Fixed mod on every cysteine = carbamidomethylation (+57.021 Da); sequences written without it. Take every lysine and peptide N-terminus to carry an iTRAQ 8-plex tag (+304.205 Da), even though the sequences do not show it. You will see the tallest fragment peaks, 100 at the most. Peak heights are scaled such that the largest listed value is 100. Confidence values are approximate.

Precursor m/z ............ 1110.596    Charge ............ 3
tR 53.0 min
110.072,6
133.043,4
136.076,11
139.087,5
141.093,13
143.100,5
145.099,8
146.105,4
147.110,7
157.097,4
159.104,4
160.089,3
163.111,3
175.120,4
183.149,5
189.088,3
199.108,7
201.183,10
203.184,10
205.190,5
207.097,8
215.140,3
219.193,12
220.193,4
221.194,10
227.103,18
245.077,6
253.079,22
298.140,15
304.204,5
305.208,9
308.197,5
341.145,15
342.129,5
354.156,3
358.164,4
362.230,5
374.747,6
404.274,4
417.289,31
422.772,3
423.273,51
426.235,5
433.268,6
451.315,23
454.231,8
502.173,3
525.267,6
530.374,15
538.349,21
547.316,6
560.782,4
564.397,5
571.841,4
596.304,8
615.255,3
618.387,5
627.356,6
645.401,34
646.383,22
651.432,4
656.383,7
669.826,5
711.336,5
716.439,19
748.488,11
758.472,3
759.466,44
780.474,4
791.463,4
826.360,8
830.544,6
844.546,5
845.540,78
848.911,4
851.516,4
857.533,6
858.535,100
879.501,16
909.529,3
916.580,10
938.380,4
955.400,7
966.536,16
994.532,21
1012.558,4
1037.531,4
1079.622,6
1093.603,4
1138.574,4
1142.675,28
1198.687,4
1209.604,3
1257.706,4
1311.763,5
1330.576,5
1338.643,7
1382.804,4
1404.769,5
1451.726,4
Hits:
- GAGGVLVPENIAGEDEIFDPEAPPISK (99%)
PTMs: only the fixed ones
Formula: C135[13C]14H237N35[15N]2O48
Calculated monoisotopic mass: 3328.7652 Da
Explained intensity: 53%
Cleavages seen: 18 of 26
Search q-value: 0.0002
Protein's organism: Penaeus vannamei
Fragment annotation: b7 at 858.54, y5 at 845.54, y5 2+ at 423.27, b6 at 759.47, y8 at 1142.68, y1 at 451.32, b5 at 646.38, y2 at 538.35, internal-PE at 227.10, internal-PEN at 341.15, internal-PEA at 298.14, y4 at 748.49, y6 at 916.58, internal-PENI at 454.23, internal-PE-CO at 199.11, internal-ED at 245.08, a7 at 830.54, b4 at 547.32, internal-PENIA at 525.27, y4 2+ at 374.75, b2 at 433.27, a5 at 618.39, internal-DPE at 342.13, b11 at 1311.76, internal-PPI at 308.20, b1 at 362.23, y10 at 1404.77, b10 at 1198.69, y9 at 1257.71, y8 2+ at 571.84, b12 at 1382.80, internal-GV at 157.10, y3 at 651.43, internal-DEI at 358.16

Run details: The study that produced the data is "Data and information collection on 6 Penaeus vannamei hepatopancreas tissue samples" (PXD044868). Taxonomy: Penaeus vannamei. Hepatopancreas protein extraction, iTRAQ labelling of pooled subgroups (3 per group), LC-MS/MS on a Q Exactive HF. The enzyme used for digestion was trypsin. The peptides were measured on Q Exactive HF.